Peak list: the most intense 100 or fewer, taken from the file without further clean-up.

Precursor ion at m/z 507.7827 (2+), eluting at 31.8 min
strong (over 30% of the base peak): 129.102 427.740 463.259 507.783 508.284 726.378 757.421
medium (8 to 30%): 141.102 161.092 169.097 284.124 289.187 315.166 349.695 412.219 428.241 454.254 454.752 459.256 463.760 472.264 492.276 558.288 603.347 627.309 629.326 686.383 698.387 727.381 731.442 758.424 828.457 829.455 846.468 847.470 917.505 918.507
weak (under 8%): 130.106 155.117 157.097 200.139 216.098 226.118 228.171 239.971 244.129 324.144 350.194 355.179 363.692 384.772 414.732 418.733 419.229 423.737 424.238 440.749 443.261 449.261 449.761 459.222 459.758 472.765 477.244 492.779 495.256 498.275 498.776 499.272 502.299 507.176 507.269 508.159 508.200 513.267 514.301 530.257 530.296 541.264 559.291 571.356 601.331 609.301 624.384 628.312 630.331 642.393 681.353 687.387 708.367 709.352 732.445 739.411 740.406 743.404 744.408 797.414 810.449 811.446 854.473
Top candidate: PADKTNVKAA
Chance of being right: 0.99
Molecular formula: C43H75N13O15
Explained intensity: 69%
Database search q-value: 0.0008
Protein: Hemoglobin subunit alpha (HBA1, P69905)
Protein positions: 5-14
Observed mass: 1013.551 Da
Peaks accounted for:
ion	m/z
precursor++	507.783
b(7)	726.378
b(9)++	463.259
b(8)++	427.740
precursor++ 13C	508.284
a(2)	141.102
y(8)	846.468
b(9)++ 13C	463.760
b(2)	169.097
y(9)	917.505
b(8)++ 13C	428.241
b(3)	284.124
b(7) 13C	727.381
y(3)	289.187
b(4)	412.219
b(9)-H2O++	454.254
y(2)	161.092
b(6)	627.309
y(8)-H2O	828.457
y(6)	603.347
y(9)++	459.256
y(8) 13C	847.470
b(9)-H2O++ 13C	454.752
internal-ADK	315.166
y(9) 13C	918.507
a(7)	698.387
y(7)	731.442
y(8)-H2O 13C	829.455
b(7)-NH3	709.352
precursor-H2O++	498.776
b(8)	854.473
internal-DK	244.129
b(7)-H2O	708.367
internal-VK	228.171
b(6) 13C	628.312
y(8)++	423.737
y(9)++ 13C	459.758
internal-KTNV	443.261
y(8)-H2O++	414.732
b(7)-NH3++	355.179
internal-TN	216.098
b(5)	513.267
y(8)++ 13C	424.238
b(8)-H2O++	418.733
b(7)++	363.692
y(7) 13C	732.445
y(5)	502.299
b(6)-H2O	609.301
b(5)-H2O	495.256
internal-DKTN	459.222
internal-KA	200.139
b(8)-NH3++	419.229

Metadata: The material is from Homo sapiens. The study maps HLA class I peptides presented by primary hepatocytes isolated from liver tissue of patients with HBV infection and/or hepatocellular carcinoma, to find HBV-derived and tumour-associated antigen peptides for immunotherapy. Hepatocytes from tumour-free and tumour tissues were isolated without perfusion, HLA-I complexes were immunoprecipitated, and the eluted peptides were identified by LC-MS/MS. The sample: extract: HLA-I bound peptides (immunoprecipitation). These peptides were analyzed without prior protease digestion. Instrument: Orbitrap Fusion Lumos; fragmentation: HCD.